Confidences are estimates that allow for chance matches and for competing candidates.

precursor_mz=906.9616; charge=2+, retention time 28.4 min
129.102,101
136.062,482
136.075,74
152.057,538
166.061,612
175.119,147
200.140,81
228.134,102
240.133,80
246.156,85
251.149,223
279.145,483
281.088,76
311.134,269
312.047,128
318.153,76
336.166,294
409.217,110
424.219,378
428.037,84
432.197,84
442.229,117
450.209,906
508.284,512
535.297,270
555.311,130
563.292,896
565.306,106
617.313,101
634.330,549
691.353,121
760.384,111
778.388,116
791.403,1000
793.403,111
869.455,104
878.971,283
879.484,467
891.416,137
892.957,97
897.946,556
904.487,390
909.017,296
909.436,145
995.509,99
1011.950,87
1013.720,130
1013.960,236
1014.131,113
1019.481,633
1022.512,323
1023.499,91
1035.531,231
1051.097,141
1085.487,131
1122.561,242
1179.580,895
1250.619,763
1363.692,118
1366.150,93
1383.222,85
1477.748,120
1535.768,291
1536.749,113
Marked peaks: imm. Y = 136.075, b1 = 166.061, y1 = 175.119, NL-28 internal = 200.140, NL internal = 228.134, y2 = 246.156, a2 = 251.149, b2 = 279.145, b3-18 = 318.153, b3 = 336.166, y3 = 409.217, b4-18 = 432.197, b4 = 450.209, y4 = 508.284, a5 = 535.297, b5 = 563.292, b6 = 634.330, b7 = 691.353, b8 = 778.388, y7 = 791.403, b9-18 = 891.416, prec-18^2 = 897.946, y8 = 904.487, b10 = 1022.512, y9 = 1035.531, y10 = 1122.561, y11 = 1179.580, y12 = 1250.619, y13 = 1363.692, y14 = 1477.748
Ranking:
  [Formyl]-HLGNLAGSMLPADVYAR (prob. 85%)
Modifications: formylation on the N-terminus | Elemental formula: C79H125N23O24S | Explained intensity: 62% | Cleavages seen: 14 of 16 | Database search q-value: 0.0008 | Measured neutral mass: 1811.909 Da | Order not fixed by the main ion series: P11-D13

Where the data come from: The sample comes from Caulobacter vibrioides NA1000. Experimental condition: strain: NA1000; material: cells; genotype: wild type; time: exponential phase; medium: PYE; extract: SCX fraction, IMAC phosphopeptide enrichment. Peptides were produced with trypsin as the protease. Instrument used: Q Exactive. Fragmentation used: HCD.